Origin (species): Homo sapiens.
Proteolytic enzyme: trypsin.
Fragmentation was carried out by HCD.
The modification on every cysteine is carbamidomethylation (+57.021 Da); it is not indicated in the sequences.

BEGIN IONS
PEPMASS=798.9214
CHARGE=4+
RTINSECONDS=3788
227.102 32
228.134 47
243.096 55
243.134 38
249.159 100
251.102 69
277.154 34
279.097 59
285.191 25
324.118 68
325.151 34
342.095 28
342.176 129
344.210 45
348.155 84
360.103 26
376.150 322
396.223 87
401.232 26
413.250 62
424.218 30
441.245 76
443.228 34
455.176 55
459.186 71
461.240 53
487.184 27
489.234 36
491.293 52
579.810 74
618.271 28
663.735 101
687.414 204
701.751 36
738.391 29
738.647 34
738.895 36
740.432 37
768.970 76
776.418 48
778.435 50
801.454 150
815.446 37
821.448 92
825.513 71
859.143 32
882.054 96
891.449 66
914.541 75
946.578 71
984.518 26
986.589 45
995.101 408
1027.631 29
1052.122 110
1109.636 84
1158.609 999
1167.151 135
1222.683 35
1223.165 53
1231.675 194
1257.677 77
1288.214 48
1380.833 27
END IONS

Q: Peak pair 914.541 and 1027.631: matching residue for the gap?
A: The residue matching the gap of 113.090 is leucine or isoleucine (L/I), residue mass 113.084.

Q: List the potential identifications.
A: (ac)-AEPDYIEDDNPELIRPQKLINPVKTSR
How sure: secure, 99%

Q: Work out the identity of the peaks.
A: 995.101 -> y17^2+, 376.150 -> internal-PDY, 687.414 -> y6, 1231.675 -> y21^2+, 801.454 -> y7, 1167.151 -> y20^2+, 1052.122 -> y18^2+, 663.735 -> y17^3+, 249.159 -> internal-YI-CO, 882.054 -> y15^2+, 821.448 -> y21^3+, 1109.636 -> y19^2+, 768.970 -> y13^2+, 914.541 -> y8, 825.513 -> y14^2+, 946.578 -> y16^2+, 251.102 -> internal-DY-CO, 279.097 -> internal-DY, 455.176 -> b4, 243.096 -> b2, 1223.165 -> y21-NH3^2+, 491.293 -> y4, 778.435 -> y20^3+, 1288.214 -> y22^2+, 228.134 -> internal-IN, 986.589 -> y17-NH3^2+, 344.210 -> y6^2+, 243.134 -> internal-IE, 738.895 -> y25^4+ iso2, 701.751 -> y18^3+, 489.234 -> internal-PDYI, 277.154 -> internal-YI, 738.647 -> y25^4+ iso1, 227.102 -> internal-EP, 859.143 -> y22^3+, 1027.631 -> y9, 738.391 -> y25^4+, 342.095 -> internal-EDD-H2O, 1380.833 -> y12, 401.232 -> y7^2+, 360.103 -> internal-EDD